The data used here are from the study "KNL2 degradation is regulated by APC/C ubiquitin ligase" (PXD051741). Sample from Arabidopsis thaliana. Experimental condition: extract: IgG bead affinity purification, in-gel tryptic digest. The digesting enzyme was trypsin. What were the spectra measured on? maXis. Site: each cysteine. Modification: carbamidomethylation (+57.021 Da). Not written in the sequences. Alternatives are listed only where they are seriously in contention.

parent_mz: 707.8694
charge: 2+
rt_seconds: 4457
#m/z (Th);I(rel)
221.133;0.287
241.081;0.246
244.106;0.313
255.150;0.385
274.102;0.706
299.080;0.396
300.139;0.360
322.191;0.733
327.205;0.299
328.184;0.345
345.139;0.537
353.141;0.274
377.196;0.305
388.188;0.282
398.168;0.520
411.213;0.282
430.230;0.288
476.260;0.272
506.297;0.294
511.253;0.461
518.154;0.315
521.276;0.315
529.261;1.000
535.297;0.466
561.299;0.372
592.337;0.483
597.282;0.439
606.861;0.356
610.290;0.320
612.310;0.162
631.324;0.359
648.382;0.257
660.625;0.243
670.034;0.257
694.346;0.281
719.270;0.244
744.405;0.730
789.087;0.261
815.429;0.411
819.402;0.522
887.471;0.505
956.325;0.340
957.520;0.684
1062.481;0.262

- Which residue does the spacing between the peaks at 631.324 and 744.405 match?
  Difference 113.081, in line with leucine or isoleucine (L/I) (residue mass 113.084).

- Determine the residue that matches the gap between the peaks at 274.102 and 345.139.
  The spacing comes out at 71.037. That corresponds to alanine (A), residue mass 71.037.

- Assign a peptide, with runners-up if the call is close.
  GTDALAAALAHLSGF
Probability correct: 99%
Other contenders: -

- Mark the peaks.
  274.102: b3+ | 327.205: int(ALAA) | 345.139: b4+ | 511.253: b6-H2O+ | 529.261: b6+ | 631.324: y6+ | 744.405: y7+ | 815.429: y8+ | 957.520: y10+

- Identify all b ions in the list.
  b3, b4 and b6.

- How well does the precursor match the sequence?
  m/z calculated: 707.8699. Resulting error: -0.7 ppm.

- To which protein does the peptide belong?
  DEAD-box ATP-dependent RNA helicase 3, chloroplastic (RH3, Q8L7S8), residues 519 to 533; it is shared, with other genes numbering 3.

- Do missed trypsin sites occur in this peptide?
  None present.